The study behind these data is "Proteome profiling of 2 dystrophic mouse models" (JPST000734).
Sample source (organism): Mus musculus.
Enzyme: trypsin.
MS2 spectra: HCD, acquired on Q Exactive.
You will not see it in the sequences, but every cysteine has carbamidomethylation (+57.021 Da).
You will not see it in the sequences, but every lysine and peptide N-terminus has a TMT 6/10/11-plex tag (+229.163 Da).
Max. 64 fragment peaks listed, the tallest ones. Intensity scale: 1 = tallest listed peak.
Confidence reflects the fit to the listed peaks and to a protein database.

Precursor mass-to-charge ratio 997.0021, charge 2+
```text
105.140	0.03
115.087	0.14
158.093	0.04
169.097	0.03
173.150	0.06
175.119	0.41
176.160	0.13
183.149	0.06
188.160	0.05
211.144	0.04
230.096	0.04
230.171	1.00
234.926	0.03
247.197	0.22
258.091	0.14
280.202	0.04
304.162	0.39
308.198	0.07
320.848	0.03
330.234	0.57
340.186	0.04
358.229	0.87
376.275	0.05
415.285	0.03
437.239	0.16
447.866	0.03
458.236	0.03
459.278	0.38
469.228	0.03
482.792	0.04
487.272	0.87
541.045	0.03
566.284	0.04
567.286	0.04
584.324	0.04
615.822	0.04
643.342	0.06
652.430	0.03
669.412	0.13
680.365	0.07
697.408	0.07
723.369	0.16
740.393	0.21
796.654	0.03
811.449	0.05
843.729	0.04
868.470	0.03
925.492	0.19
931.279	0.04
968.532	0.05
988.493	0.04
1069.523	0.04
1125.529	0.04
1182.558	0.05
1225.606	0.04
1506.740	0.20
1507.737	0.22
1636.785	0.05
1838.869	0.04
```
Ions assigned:
- 175.119: y1 +R
- 304.162: y2 +E
- 643.342: y5 +PLE
- 740.393: y6 +P
- 1125.529: y10
- 1182.558: y11 +G
- 1506.740: y14 +PLN
- 358.229: b1 +Q
- 487.272: b2 +E
- 584.324: b3 +P
- 697.408: b4 +L
- 811.449: b5 +N
- 868.470: b6 +G
- 925.492: b7 +G
- 158.093: y1-NH3
- 723.369: y6-NH3
- 330.234: a1
- 459.278: a2
- 669.412: a4
- 988.493: parent-NH3^2
- 169.097: int. AP
- 183.149: int. PL-CO
- 211.144: int. PL
- 230.096: int. PC-CO
- 258.091: int. PC
- 308.198: int. PPL
- 340.186: int. EPL
- 437.239: int. PPLE
- 469.228: int. PLEE
- 566.284: int. PPLEE
- 230.171: tag ion
- 1507.737: y14+i
Plausible peptides: {"QEPLNGGAPCPPLEER": "99%"}
Modified residues: only the fixed ones | Calculated monoisotopic mass: 1991.9938 Da | Error: -2.1 ppm | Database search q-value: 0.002 | Organism: Mus musculus | Residues the ladder does not order: A8-C10, P12-E14